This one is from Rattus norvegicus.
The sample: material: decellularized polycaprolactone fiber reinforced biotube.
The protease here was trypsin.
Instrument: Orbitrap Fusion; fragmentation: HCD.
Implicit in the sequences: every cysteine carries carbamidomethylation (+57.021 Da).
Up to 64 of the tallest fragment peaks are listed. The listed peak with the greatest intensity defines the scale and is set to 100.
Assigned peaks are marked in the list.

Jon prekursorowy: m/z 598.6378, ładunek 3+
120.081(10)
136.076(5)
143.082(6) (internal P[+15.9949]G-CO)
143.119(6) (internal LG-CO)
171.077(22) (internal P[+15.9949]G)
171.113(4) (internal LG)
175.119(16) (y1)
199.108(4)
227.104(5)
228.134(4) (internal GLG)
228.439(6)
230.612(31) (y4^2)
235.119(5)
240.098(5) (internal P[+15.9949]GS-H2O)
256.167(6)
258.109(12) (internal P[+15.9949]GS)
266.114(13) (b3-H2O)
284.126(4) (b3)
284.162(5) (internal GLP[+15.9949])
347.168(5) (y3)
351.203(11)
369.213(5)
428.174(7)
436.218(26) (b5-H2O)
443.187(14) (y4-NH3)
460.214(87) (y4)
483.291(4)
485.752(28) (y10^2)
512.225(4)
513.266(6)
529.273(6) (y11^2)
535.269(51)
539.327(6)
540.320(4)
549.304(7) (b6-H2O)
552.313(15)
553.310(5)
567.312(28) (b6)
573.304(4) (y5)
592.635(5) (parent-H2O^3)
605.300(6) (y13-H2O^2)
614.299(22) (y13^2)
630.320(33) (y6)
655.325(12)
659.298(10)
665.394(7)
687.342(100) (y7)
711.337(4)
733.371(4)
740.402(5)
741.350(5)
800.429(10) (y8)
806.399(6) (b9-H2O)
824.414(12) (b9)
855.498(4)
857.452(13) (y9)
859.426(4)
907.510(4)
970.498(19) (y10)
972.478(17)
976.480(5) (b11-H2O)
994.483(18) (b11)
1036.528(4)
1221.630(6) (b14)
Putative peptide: EGPLGLP[+15.9949]GSP[+15.9949]GLGGLP[+15.9949]GDR
Estimated probability: 0.70
Precursor neutral mass: 1792.892 Da